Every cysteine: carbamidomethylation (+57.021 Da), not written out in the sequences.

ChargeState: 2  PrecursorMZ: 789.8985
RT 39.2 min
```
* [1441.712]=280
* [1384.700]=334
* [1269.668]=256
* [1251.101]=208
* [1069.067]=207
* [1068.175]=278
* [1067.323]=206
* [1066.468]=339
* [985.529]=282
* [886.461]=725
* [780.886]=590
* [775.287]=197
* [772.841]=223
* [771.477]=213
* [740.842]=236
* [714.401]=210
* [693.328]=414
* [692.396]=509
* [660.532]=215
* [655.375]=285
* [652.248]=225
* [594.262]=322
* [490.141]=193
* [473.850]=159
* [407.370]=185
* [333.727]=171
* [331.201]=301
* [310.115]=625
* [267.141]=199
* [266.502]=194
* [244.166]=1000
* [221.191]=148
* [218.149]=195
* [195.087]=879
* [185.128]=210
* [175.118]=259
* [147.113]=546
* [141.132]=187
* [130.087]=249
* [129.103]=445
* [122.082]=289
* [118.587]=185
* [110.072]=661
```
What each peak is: 110.072 is immonium H, 129.103 is y1-H2O, 130.087 is y1-NH3, 147.113 is y1, 195.087 is b2, 244.166 is y2, 310.115 is b3, 331.201 is y3, 594.262 is b6, 655.375 is y6, 693.328 is b7, 780.886 is parent-H2O++, 886.461 is y9, 985.529 is y10, 1269.668 is y13, 1384.700 is y14, 1441.712 is y15
Possible peptides:
- HGN(deam)GNLVGSSPVQSPK (prob. 99%)
Explained intensity: 58%
Bonds covered: 9 of 15
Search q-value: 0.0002
Measured neutral mass: 1577.782 Da
Residues the ladder does not order: G4-L6, G8-S10, P11-Q13

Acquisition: Taxon: Marchantia polymorpha. Sample details: run type: fraction series; material: thallus with rhizoids; pooled conditions: Tak-1, Tak-2, Mpfer-1, Mpmri-1; extract: strong cation exchange fractionation; fraction: SCX fraction 6. The proteins had been digested by trypsin. Mass spectrometer: Q Exactive Plus. Fragmentation method: HCD.